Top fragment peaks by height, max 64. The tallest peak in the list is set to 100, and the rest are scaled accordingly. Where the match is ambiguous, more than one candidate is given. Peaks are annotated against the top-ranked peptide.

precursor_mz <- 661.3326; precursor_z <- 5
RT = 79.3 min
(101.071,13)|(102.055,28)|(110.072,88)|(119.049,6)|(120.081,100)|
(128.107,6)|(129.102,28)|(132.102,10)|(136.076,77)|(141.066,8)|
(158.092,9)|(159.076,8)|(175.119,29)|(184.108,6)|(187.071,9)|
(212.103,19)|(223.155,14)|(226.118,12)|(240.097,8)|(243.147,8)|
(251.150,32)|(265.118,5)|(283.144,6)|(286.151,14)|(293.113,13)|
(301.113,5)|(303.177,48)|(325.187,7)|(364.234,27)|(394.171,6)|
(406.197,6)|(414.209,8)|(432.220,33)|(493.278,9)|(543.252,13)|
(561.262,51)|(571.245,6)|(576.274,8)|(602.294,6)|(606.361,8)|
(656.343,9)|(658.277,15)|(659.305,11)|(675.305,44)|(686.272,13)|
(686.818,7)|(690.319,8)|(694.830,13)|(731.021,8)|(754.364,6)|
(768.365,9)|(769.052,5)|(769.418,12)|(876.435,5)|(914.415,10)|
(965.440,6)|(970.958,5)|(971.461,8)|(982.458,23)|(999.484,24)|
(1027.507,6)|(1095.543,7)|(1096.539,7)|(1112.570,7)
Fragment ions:
101.071,Q immonium
102.055,E immonium
110.072,H immonium
120.081,F immonium
136.076,Y immonium
158.092,y(1)-NH3
159.076,a(2)
175.119,y(1)
184.108,int PN-CO
187.071,b(2)
212.103,int PN
223.155,int LH-CO
243.147,int NK
251.150,int LH
265.118,int YE-CO
286.151,y(2)-NH3
293.113,int YE
301.113,b(3)
303.177,y(2)
325.187,int LPN
364.234,int ILH
406.197,int YEI
414.209,y(3)-H2O
432.220,y(3)
493.278,int EILH
543.252,y(4)-H2O
561.262,y(4)
576.274,b(5)
602.294,b(10)^2
658.277,y(5)-NH3
659.305,b(11)^2
675.305,y(5)
690.319,b(6)
694.830,b(12)^2
731.021,b(18)^3
768.365,b(13)^2
914.415,b(15)^2
970.958,b(16)^2
971.461,b(16)^2 iso1
982.458,y(8)-NH3
999.484,y(8)
1027.507,b(17)^2
1095.543,y(9)-NH3
1096.539,y(9)-NH3 iso1
1112.570,y(9)
Likeliest peptide: ADNKFNKEQQNAFYEILHLPNLNEEQR
Probability: 0.99
Lower-ranked matches: none found
Modified residues: none
Calculated monoisotopic mass: 3301.6116 Da
Error: +4.5 ppm
Backbone bonds with an ion: 18 of 26
Order not fixed by the main ion series: A1-D2, K4-F5, K7-Q10, Y14-E15, P20-L22

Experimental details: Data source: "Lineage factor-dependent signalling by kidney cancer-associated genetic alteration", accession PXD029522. Species: Homo sapiens. Sample conditions: material: cells; health: clear cell renal cell carcinoma; treatment: anti-HIF2A pull-down. enzyme=trypsin. Acquisition details: instrument Q Exactive, fragmentation HCD.